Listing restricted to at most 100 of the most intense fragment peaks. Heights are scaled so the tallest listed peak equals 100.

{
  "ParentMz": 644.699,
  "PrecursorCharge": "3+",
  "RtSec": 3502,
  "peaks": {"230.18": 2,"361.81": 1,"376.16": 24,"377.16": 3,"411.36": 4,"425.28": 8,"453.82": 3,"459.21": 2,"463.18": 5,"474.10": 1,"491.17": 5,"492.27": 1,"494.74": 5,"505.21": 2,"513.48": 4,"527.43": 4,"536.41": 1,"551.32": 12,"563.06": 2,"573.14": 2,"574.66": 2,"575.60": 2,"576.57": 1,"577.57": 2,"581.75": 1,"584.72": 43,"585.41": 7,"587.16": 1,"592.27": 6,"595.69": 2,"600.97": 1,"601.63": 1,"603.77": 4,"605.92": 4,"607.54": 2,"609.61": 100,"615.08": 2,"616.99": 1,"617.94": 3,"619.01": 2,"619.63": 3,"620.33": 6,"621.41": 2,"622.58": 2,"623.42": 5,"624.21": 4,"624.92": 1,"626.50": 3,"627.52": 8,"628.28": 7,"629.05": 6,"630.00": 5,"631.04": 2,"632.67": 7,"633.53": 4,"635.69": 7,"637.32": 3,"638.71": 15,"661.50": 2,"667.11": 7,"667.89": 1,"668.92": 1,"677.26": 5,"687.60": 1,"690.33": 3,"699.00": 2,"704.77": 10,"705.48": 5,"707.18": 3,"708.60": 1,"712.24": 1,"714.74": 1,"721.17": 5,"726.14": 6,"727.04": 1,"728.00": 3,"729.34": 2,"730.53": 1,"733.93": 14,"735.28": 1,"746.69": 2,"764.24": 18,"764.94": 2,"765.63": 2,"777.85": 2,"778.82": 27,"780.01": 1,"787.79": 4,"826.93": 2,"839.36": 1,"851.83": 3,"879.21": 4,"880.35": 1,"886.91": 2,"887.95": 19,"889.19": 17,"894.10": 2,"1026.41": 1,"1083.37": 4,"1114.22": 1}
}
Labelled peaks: y1+ (376.16), y2+ (491.17), y3+ (677.26), y4+ (764.24), b3++ (425.28), b5++ (527.43), b6++ (584.72), b9++ (778.82), p-H2O+++ (638.71), y1+ 13C (377.16), y2+ 13C (492.27)
Top hit: (tmt)-K(tmt)YVGFDSWDK(tmt) (prob. 0.99)
Modified residues: a TMT 6/10/11-plex tag on the N-terminus, a TMT 6/10/11-plex tag on K1 and a TMT 6/10/11-plex tag on K10
Explained intensity: 27%
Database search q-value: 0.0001
Residues whose order the peaks leave open: K1-V3, G4-F5

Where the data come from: Source species: Mus musculus. Enzyme used for proteolysis: trypsin. Fragmentation was done with CID. Fragments were measured at unit resolution, so match them within 0.5 m/z.